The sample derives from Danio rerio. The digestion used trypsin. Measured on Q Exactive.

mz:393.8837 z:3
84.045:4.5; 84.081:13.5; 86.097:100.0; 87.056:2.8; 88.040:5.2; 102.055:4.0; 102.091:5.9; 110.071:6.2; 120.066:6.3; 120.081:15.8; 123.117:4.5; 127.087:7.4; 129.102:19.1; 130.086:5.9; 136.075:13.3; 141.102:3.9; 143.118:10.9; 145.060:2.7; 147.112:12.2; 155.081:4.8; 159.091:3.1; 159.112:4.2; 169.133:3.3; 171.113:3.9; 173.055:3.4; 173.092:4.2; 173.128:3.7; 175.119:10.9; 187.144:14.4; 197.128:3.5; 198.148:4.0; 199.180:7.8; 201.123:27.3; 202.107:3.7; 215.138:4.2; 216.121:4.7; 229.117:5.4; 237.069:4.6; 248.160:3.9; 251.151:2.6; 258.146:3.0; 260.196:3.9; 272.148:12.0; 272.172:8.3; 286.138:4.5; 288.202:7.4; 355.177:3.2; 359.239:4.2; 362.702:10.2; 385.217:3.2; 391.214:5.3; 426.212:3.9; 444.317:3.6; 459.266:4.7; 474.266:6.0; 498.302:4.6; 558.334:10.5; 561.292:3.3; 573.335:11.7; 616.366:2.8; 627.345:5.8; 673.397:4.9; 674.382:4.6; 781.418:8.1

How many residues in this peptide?
11 amino acid residues.

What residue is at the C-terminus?
K, that is, lysine.

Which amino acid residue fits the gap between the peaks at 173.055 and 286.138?
The gap is 113.083, which matches leucine or isoleucine (L/I), residue mass 113.084.

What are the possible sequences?
DGLIGPELHTK
ID confidence: secure, 99%

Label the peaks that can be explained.
- 84.045: immonium E-H2O
- 84.081: immonium K-NH3
- 86.097: immonium L/I
- 88.040: a1
- 102.055: immonium E
- 110.071: immonium H
- 129.102: y1-H2O
- 130.086: y1-NH3
- 145.060: a2
- 147.112: y1
- 173.055: b2
- 248.160: y2
- 258.146: a3
- 286.138: b3
- 362.702: y6++
- 385.217: y3
- 391.214: y7++
- 498.302: y4
- 627.345: y5
- 781.418: y7